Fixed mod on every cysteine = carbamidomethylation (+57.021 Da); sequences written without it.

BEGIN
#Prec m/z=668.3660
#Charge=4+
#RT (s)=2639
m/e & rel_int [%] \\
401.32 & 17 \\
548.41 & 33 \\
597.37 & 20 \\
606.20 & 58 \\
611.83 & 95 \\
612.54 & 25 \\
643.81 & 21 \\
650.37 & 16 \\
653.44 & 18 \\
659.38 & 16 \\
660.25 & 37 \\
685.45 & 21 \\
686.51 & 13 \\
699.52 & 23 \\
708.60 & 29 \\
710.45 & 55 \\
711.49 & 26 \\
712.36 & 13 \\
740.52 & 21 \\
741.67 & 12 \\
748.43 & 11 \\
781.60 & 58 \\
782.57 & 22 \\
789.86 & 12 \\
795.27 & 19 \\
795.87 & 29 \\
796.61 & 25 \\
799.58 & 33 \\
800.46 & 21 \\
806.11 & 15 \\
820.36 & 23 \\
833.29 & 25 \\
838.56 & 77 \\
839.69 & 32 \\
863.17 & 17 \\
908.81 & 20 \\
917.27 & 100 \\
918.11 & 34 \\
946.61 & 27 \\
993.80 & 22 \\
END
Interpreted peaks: 401.32 (y3); 548.41 (y4); 597.37 (b5); 611.83 (y15³⁺); 653.44 (b12²⁺); 685.45 (y5); 708.60 (b13-H2O²⁺ or b18³⁺); 710.45 (b6); 711.49 (b6 isotope); 740.52 (y12²⁺); 781.60 (b14²⁺); 799.58 (y6); 800.46 (y6 isotope); 806.11 (y20³⁺); 838.56 (b7); 839.69 (b7 isotope); 863.17 (b15²⁺); 917.27 (y15²⁺); 946.61 (y7); 993.80 (b17²⁺)
Interpretation: RVPMLLKPQQGGQQYFNHFLIR (prob. 99%)
Modified residues: none
Chemical formula: C123H192N36O29S
Error: -1.0 ppm
Share of listed intensity explained: 62%
Bond coverage: 12 of 21
Protein match: Uncharacterized protein (Tb10.406.0510, Q389T7)
Organism: Trypanosoma brucei
Order not fixed by the main ion series: R1-V2, P3-L5, P8-Q10, L20-R22

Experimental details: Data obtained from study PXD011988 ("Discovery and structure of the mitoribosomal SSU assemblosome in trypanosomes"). The biological material was derived from Trypanosoma brucei brucei TREU927. Sample details: strain: TREU927; material: affinity-purified mitoribosomal small subunit assembly intermediate. Peptides were produced with trypsin as the protease. Instrument = LTQ Orbitrap Elite. Low-resolution MS/MS; allow 0.5 m/z on fragment masses.